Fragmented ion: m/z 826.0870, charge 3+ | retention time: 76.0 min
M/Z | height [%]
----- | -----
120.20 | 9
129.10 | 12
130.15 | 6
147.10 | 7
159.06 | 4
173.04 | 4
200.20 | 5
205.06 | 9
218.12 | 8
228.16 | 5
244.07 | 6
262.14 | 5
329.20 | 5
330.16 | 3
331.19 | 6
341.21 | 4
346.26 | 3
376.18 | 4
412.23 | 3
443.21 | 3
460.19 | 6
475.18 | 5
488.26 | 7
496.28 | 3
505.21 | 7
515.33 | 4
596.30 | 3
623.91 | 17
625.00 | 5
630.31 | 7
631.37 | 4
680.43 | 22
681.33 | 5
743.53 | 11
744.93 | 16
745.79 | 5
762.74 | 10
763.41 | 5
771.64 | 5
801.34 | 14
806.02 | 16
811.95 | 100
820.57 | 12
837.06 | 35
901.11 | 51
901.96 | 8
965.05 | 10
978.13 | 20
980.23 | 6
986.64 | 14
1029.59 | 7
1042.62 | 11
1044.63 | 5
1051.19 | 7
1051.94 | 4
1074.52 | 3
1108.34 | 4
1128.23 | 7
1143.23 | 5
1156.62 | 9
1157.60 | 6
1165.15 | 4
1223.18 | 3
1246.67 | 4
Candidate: FGGNEK[Carbamyl]QALELPRELFEEQAK
Probability correct: 0.90
Also possible: none
Molecular formula: C109H170N30O36
Calculated monoisotopic mass: 2475.2394 Da
Precursor mass error: -0.1 ppm
Explained intensity: 44%
Bond coverage: 15 of 20
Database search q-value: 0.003
Observed mass: 2475.239 Da
Matched peaks:
imm(F) 120.20
y1-H2O 129.10
y1 147.10
y2-H2O 200.20
b2 205.06
y2 218.12
b3-H2O 244.07
b3 262.14
y3-NH3 329.20
y3 346.26
b4 376.18
y4 475.18
b5 505.21
y10^2 623.91
y11^2 680.43
y12^2 744.93
y13^2 801.34
y14^2 837.06
y15^2 901.11
y16^2 986.64
y17^2 1051.19
y18^2 1108.34
y20^2 1165.15
y10 1246.67

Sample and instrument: The protease here was trypsin. The measurements used Orbitrap Fusion as the mass spectrometer and HCD for fragmentation. The fragment scans are low resolution (about ±0.5 m/z).